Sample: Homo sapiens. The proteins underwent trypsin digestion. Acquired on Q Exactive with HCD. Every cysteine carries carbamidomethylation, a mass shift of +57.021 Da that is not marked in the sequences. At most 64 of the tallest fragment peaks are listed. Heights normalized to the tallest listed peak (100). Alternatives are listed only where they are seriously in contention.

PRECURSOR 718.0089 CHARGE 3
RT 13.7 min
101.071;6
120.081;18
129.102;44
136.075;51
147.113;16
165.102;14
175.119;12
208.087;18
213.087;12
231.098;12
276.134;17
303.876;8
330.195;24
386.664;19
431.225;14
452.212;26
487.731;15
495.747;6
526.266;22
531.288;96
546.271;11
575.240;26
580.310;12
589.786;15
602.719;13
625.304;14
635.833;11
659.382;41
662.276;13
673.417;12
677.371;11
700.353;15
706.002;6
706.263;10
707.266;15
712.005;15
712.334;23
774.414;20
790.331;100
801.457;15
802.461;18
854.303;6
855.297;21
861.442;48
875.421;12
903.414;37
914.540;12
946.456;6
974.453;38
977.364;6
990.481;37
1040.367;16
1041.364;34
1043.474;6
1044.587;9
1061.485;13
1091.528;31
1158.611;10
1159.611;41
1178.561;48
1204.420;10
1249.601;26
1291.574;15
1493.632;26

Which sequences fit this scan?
{"RDSSESQLASTESDKPTTGR": "firm, 99%"}

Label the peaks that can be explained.
101.071 (imm. Q) | 175.119 (y1) | 213.087 (internal-TE-H2O) | 231.098 (internal-TE) | 330.195 (y6(2+)) | 386.664 (b7-H2O(2+)) | 431.225 (y8(2+)) | 452.212 (b8(2+)) | 487.731 (b9(2+)) | 495.747 (y9(2+)) | 531.288 (y5) | 546.271 (y10(2+)) | 575.240 (b5) | 589.786 (y11(2+)) | 625.304 (y12(2+)) | 659.382 (y6) | 662.276 (b6) | 712.005 (p-H2O(3+)) | 712.334 (p-NH3(3+)) | 774.414 (y7) | 790.331 (b7) | 861.442 (y8) | 875.421 (a8) | 903.414 (b8) | 946.456 (a9) | 974.453 (b9) | 990.481 (y9) | 1043.474 (b10-H2O) | 1061.485 (b10) | 1091.528 (y10) | 1178.561 (y11) | 1249.601 (y12) | 1291.574 (b12) | 1493.632 (b14)

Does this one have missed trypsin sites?
Missed cleavages: 1; C-terminal to R1.

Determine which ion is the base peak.
Ion b7 is the peak at m/z 790.331: the first 7 residues (RDSSESQ), charge 1+.

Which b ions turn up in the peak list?
b5, b6, b7, b8, b9, b10, b12 and b14.

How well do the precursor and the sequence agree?
Error in ppm: +0.4 (calculated m/z 718.0086).